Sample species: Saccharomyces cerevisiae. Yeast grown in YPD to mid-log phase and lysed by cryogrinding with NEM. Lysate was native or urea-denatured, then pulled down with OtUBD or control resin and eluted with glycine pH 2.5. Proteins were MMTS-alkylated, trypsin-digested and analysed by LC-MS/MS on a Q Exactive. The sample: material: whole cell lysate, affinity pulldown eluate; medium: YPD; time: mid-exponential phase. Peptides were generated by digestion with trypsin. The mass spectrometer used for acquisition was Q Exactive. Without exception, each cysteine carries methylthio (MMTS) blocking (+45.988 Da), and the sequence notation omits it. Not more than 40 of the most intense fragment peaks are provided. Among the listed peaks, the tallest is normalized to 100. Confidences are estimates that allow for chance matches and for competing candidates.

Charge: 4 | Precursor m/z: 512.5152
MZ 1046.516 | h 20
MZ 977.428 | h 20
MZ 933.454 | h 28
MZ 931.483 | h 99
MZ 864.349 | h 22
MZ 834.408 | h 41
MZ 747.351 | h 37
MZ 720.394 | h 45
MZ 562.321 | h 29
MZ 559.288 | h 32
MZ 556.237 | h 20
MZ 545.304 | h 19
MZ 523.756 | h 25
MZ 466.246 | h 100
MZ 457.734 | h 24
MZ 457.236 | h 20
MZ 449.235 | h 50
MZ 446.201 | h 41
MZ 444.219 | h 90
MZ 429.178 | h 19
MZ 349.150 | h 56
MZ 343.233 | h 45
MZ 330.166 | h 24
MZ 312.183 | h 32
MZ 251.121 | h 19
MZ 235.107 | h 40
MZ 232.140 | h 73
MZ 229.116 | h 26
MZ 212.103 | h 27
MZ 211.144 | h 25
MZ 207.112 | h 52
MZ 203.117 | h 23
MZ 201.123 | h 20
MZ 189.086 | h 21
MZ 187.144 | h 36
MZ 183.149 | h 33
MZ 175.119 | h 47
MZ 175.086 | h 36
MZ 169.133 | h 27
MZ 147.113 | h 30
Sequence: YANPLLDTLDPNGTIHHR - confident, 99%
Modified residues: none; Molecular formula: C90H139N27O28; Error: +1.7 ppm; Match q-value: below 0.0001; Protein: Probable phosphatase PSR2 (PSR2, Q07949); Location: 295-312; Order not fixed by the main ion series: Y1-A2, L6-L9, P11-N12, G13-T14
Assignments:
y1+	175.12
internal PL-CO	183.15
internal LD-CO	201.12
a2+	207.11
internal PL	211.14
internal NP	212.10
internal LD	229.12
b2+	235.11
internal LDT	330.17
b3+	349.15
b4-NH3+	429.18
b4+	446.20
y3+	449.24
y8-H2O++	457.24
y8-NH3++	457.73
y8++	466.25
y9++	523.76
b5+	559.29
y4+	562.32
y6+	720.39
y8+	931.48
y9+	1046.52